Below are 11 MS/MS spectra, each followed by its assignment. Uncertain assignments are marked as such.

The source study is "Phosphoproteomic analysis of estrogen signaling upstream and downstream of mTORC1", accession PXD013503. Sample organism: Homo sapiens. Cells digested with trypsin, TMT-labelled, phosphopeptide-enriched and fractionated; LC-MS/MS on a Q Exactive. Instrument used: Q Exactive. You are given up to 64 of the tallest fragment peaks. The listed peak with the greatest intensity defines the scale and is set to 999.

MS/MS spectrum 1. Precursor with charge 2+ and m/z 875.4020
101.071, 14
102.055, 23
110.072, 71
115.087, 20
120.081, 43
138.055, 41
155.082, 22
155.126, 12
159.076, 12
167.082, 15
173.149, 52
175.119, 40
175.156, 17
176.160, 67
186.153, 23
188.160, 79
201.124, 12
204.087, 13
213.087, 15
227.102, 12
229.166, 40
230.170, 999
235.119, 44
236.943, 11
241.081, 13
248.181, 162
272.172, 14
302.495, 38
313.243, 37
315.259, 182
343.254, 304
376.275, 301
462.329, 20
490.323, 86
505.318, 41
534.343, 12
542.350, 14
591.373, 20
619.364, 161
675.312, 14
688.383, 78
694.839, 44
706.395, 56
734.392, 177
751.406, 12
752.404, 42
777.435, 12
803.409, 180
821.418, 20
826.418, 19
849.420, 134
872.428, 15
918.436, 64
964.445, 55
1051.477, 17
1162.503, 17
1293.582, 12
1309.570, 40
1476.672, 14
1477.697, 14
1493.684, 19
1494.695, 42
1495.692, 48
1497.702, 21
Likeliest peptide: (+229.16)-LFEDDDS(+79.97)NEK(+229.16)
Chance of being right: 90%
Competing matches: nothing close
Precursor mass error: -1.0 ppm
Peak identities:
- y1, 376.275
- y2, 505.318
- b1, 343.254
- b2, 490.323
- b3, 619.364
- b4, 734.392
- b5, 849.420
- b6, 964.445
- y4-H3PO4, 688.383
- y5-H3PO4, 803.409
- y6-H3PO4, 918.436
- y8-H3PO4, 1162.503
- y9-H3PO4, 1309.570
- a1, 315.259
- a2, 462.329
- a3, 591.373
- a4, 706.395
- a5, 821.418
- prec-H3PO4++, 826.418
- immonium E, 102.055
- immonium F, 120.081
- intact tag, 230.170

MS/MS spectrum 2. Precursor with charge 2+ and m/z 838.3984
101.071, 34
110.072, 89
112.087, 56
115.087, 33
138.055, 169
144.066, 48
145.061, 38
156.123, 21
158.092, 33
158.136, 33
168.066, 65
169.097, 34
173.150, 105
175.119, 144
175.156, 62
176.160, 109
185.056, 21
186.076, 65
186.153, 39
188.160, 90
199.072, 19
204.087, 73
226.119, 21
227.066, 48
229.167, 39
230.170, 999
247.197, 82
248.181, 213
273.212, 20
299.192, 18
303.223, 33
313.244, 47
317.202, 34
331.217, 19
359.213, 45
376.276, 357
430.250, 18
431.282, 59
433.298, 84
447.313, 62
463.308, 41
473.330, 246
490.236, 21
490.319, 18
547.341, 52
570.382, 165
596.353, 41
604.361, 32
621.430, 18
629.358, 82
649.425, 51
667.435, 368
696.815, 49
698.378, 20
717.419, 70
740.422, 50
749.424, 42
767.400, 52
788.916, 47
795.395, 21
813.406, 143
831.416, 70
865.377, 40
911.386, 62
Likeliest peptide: (+229.16)-EY(+79.97)YDEPPPK(+229.16)
Chance of being right: 60%
Competing matches: (+229.16)-EYY(+79.97)DEPPPK(+229.16), probability 30%
Peak identities for the leading candidate:
- y1, 376.276
- y2, 473.330
- y3, 570.382
- y4, 667.435
- b1, 359.213
- y4-H2O, 649.425
- a1, 331.217
- intact tag, 230.170

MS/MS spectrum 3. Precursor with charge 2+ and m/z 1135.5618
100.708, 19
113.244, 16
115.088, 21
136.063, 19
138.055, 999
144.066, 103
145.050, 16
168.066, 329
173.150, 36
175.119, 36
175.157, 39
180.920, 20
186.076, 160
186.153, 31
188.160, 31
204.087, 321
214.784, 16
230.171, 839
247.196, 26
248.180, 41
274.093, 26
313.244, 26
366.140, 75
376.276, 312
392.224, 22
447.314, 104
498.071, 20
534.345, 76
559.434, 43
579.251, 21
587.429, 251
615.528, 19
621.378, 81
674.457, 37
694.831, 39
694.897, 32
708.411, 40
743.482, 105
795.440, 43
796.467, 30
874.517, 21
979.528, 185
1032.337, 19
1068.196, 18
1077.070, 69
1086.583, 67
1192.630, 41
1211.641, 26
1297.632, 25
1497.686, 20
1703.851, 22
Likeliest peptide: (+229.16)-K(+229.16)SS(+79.97)MC(+57.02)SAPSSSSSAK(+229.16) as its M+1 isotope
Chance of being right: 95%
Competing matches: nothing close
Protein: Protein MTSS 2 (MTSS2, Q765P7)
Position in protein: 272-286
Peak identities:
- y1, 376.276
- y2, 447.314
- y3, 534.345
- y4, 621.378
- y5, 708.411
- y6, 795.440
- y8, 979.528
- y11, 1297.632
- b1, 587.429
- b2, 674.457
- y13-H3PO4, 1497.686
- b3-H3PO4, 743.482
- b4-H3PO4, 874.517
- b7-H3PO4, 1192.630
- a1, 559.434
- intact tag, 230.171

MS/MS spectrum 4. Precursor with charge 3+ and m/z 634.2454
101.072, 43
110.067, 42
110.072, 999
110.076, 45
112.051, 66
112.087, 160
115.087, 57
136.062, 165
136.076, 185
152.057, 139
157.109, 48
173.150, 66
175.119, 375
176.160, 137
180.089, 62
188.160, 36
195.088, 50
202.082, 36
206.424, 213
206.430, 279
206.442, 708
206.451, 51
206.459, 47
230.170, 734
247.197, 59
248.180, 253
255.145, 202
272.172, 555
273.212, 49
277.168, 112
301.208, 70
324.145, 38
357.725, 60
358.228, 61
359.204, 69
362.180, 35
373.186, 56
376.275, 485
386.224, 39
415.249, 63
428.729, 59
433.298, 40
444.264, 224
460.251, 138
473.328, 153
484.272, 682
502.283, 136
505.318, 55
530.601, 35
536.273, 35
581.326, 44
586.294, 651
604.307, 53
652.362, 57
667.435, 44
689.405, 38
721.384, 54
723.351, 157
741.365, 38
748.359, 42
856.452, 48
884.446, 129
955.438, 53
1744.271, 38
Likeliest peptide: (+229.16)-AGGS(+79.97)PAS(+79.97)YHGS(+79.97)TSPR
Chance of being right: 55%
Competing matches: (+229.16)-AGGS(+79.97)PASY(+79.97)HGS(+79.97)TSPR, probability 20%; (+229.16)-AGGSPAS(+79.97)Y(+79.97)HGS(+79.97)TSPR, probability 15%
Peak identities for the leading candidate:
- y1, 175.119
- y2, 272.172
- y3, 359.204
- y4, 460.251
- b1, 301.208
- b2, 358.228
- b3, 415.249
- y1-H2O, 157.109
- y2-NH3, 255.145
- y6-H3PO4, 586.294
- y7-H3PO4, 723.351
- y7-H3PO4++, 362.180
- b4-H3PO4, 484.272
- b5-H3PO4, 581.326
- b6-H3PO4, 652.362
- a1, 273.212
- HG internal, 195.088
- immonium H, 110.072
- immonium R-NH3, 112.087
- immonium Y, 136.076
- intact tag, 230.170

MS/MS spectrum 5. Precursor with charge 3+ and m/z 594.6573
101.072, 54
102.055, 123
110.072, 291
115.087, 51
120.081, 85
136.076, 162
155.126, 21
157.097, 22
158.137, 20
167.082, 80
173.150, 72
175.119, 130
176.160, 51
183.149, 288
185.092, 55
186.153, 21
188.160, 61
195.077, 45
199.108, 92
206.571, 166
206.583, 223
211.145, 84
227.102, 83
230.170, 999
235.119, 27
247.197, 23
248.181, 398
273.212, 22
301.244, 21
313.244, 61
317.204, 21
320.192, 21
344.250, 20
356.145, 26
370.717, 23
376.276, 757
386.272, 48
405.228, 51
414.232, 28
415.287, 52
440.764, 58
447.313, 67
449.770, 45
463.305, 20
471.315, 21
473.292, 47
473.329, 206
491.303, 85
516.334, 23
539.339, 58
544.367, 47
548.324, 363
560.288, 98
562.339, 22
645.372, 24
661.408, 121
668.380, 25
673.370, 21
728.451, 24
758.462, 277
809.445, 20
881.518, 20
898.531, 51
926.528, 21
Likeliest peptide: (+229.16)-RPSS(+79.97)TSVPLGDK(+229.16)
Chance of being right: 60%
Competing matches: (+229.16)-RPS(+79.97)STSVPLGDK(+229.16), probability 30%; (+229.16)-RPSST(+79.97)SVPLGDK(+229.16), probability 10%
Protein: Nuclear distribution protein nudE homolog 1 (NDE1, Q9NXR1)
Position in protein: 304-315
Peak identities for the leading candidate:
- y1, 376.276
- y2, 491.303
- y3, 548.324
- y4, 661.408
- y5, 758.462
- b1, 386.272
- y2-H2O, 473.292
- b4-H3PO4++, 320.192
- b5-H3PO4++, 370.717
- b6-H3PO4++, 414.232
- b7-H3PO4, 926.528
- intact tag, 230.170

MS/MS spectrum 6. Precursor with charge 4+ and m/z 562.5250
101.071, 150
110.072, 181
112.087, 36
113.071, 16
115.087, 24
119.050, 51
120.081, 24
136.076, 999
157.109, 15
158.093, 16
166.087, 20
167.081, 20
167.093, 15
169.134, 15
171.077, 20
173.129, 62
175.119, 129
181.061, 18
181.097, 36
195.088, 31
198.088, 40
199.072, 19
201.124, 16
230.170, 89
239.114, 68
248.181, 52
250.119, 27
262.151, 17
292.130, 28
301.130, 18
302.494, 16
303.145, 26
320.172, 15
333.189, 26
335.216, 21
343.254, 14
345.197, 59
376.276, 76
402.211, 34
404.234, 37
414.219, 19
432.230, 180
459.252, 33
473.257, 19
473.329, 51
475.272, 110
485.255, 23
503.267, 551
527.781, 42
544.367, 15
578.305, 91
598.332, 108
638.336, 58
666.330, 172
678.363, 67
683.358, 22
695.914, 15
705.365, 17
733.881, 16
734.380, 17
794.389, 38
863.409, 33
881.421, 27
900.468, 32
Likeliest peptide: (+229.16)-DSAYQSITHYRPVS(+79.97)ASR
Chance of being right: 98%
Competing matches: nothing close
Precursor mass error: +1.1 ppm
Protein: Emerin (EMD, P50402)
Position in protein: 158-174
Peak identities:
- y1, 175.119
- y2, 262.151
- y3, 333.189
- b1, 345.197
- b2, 432.230
- b3, 503.267
- b4, 666.330
- b5, 794.389
- b6, 881.421
- y1-H2O, 157.109
- y1-NH3, 158.093
- y4-H3PO4, 402.211
- y6-H3PO4, 598.332
- y8-H3PO4++, 459.252
- y9-H3PO4++, 527.781
- y10-H3PO4++, 578.305
- y12-H3PO4++, 678.363
- b2-H2O, 414.219
- b6-H2O, 863.409
- a2, 404.234
- a3, 475.272
- a4, 638.336
- SI-CO internal, 173.129
- SI internal, 201.124
- TH internal, 239.114
- YQ internal, 292.130
- HY internal, 301.130
- YR internal, 320.172
- immonium Q, 101.071
- immonium H, 110.072
- immonium R-NH3, 112.087
- immonium Y, 136.076
- intact tag, 230.170

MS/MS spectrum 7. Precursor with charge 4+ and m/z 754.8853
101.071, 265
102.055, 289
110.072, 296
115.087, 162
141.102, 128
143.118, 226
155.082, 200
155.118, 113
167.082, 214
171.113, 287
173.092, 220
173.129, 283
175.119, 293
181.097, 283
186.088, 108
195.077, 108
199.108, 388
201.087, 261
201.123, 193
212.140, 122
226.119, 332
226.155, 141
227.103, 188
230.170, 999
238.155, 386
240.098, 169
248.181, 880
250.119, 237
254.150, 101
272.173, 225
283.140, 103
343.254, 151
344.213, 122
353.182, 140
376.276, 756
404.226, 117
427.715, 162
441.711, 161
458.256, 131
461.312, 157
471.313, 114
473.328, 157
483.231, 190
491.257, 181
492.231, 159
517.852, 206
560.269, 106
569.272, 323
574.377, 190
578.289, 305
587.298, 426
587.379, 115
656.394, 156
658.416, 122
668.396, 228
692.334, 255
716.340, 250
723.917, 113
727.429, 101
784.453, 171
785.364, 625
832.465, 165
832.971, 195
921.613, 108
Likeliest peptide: unassigned

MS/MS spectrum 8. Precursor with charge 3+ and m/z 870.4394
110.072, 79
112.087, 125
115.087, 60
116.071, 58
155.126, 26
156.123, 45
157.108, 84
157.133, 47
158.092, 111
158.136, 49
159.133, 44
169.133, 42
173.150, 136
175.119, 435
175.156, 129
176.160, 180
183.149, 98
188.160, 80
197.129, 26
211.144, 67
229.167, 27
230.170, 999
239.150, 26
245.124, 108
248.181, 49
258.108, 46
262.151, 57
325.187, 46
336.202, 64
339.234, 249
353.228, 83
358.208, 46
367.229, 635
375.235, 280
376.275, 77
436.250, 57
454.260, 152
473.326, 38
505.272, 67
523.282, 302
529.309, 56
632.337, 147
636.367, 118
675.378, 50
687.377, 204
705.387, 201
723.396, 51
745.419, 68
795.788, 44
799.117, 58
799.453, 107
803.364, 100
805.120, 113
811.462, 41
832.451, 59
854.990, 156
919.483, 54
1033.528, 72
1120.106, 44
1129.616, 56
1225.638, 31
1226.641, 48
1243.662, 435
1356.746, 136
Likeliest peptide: (+229.16)-HSS(+79.97)IS(+79.97)PVRLPLNSSLGAELSR
Chance of being right: 90%
Competing matches: (+229.16)-HS(+79.97)SIS(+79.97)PVRLPLNSSLGAELSR, probability 5%
Precursor mass error: -0.6 ppm
Protein: Cyclin-dependent kinase 12 (CDK12, Q9NYV4)
Position in protein: 381-401
Peak identities for the leading candidate:
- y1, 175.119
- y2, 262.151
- y3, 375.235
- y6, 632.337
- y7, 745.419
- y8, 832.451
- y9, 919.483
- y10, 1033.528
- y12, 1243.662
- y13, 1356.746
- y16++, 854.990
- b1, 367.229
- b2, 454.260
- y1-H2O, 157.108
- y1-NH3, 158.092
- y2-NH3, 245.124
- y3-NH3, 358.208
- y12-NH3, 1226.641
- b2-H2O, 436.250
- b3-H3PO4, 523.282
- b4-H3PO4, 636.367
- b5-H3PO4, 803.364
- a1, 339.234
- PV-CO internal, 169.133
- LP-CO internal, 183.149
- PV internal, 197.129
- LP internal, 211.144
- GAE internal, 258.108
- PLN internal, 325.187
- PVR internal, 353.228
- immonium H, 110.072
- immonium R-NH3, 112.087
- intact tag, 230.170

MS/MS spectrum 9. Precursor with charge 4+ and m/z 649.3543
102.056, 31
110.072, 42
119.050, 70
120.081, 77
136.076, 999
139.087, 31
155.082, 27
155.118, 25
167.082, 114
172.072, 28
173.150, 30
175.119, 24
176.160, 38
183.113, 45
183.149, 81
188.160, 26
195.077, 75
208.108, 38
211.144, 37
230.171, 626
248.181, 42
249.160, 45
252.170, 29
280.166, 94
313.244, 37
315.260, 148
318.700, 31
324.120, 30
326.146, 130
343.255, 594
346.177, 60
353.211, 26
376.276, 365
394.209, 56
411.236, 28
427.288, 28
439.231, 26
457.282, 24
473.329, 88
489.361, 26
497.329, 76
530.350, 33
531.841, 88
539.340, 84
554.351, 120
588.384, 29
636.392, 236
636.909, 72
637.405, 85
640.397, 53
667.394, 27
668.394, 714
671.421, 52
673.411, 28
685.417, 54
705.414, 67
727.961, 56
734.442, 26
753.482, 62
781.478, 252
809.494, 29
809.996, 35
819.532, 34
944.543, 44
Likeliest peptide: (+229.16)-IPGGNIYIS(+79.97)PLK(+229.16)S(+79.97)PYK(+229.16)
Chance of being right: 99%
Competing matches: nothing close
Precursor mass error: -1.9 ppm
Protein: Retinoblastoma-associated protein (RB1, P06400)
Position in protein: 799-814
Peak identities:
- y1, 376.276
- y2, 539.340
- y3, 636.392
- y3++, 318.700
- b1, 343.255
- b3, 497.329
- b4, 554.351
- b5, 668.394
- b6, 781.478
- b7, 944.543
- y4-H3PO4, 705.414
- y4-H3PO4++, 353.211
- y5-H3PO4++, 531.841
- y6-H3PO4++, 588.384
- y7-H3PO4++, 636.909
- a1, 315.260
- a5, 640.397
- a6, 753.482
- PG internal, 155.082
- GN internal, 172.072
- PL-CO internal, 183.149
- PL internal, 211.144
- PGGN internal, 326.146
- PGGNI internal, 439.231
- immonium Y, 136.076
- intact tag, 230.171
- y7-H3PO4++ M+1, 637.405

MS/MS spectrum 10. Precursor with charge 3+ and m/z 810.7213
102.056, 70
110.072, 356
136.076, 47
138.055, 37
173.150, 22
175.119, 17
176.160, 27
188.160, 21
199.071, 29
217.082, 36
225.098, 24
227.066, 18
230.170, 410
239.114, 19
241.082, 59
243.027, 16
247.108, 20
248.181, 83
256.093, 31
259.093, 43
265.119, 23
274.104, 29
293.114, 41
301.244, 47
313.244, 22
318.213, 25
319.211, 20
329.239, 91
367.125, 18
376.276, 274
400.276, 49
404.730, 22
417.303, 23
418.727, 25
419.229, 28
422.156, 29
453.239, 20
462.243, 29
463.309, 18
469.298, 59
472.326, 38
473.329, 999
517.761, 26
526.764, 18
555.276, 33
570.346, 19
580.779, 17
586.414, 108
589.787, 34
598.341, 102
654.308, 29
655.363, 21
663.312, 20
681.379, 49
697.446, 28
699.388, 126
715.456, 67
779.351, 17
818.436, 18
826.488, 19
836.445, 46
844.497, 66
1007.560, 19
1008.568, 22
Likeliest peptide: (+229.16)-VAS(+79.97)ETHSEGSEYEELPK(+229.16)
Chance of being right: 95%
Competing matches: nothing close
Precursor mass error: +0.6 ppm
Protein: Protein PRRC2B (PRRC2B, Q5JSZ5)
Position in protein: 1130-1146
Peak identities:
- y1, 376.276
- y2, 473.329
- y3, 586.414
- y4, 715.456
- y5, 844.497
- y6, 1007.560
- b1, 329.239
- b2, 400.276
- y4-H2O, 697.446
- y5-H2O, 826.488
- b3-H3PO4, 469.298
- b4-H3PO4, 598.341
- b5-H3PO4, 699.388
- b5-H2O, 779.351
- b6-H3PO4, 836.445
- b6-H3PO4++, 418.727
- b7-H3PO4++, 462.243
- b8-H3PO4++, 526.764
- b9-H3PO4++, 555.276
- b11-H3PO4++, 663.312
- a1, 301.244
- SE-H2O internal, 199.071
- SE internal, 217.082
- HS internal, 225.098
- TH internal, 239.114
- EE-H2O internal, 241.082
- SEG-H2O internal, 256.093
- EE internal, 259.093
- EY-CO internal, 265.119
- SEG internal, 274.104
- EY internal, 293.114
- EYE internal, 422.156
- immonium E, 102.056
- immonium H, 110.072
- immonium Y, 136.076
- intact tag, 230.170
- y6 M+1, 1008.568

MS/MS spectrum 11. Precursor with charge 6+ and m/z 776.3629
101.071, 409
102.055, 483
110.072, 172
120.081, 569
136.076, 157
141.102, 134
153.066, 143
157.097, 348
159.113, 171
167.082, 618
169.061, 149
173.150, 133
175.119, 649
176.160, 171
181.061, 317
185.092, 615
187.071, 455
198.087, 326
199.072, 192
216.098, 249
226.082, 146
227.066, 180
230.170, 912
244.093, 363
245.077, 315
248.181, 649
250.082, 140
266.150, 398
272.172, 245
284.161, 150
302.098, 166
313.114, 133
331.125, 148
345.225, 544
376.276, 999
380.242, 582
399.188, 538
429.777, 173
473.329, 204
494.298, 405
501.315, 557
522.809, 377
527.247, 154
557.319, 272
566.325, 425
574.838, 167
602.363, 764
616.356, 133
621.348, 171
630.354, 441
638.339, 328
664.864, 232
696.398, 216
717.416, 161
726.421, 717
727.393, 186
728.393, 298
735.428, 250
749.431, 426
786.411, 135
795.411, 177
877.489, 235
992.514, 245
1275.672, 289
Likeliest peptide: no confident match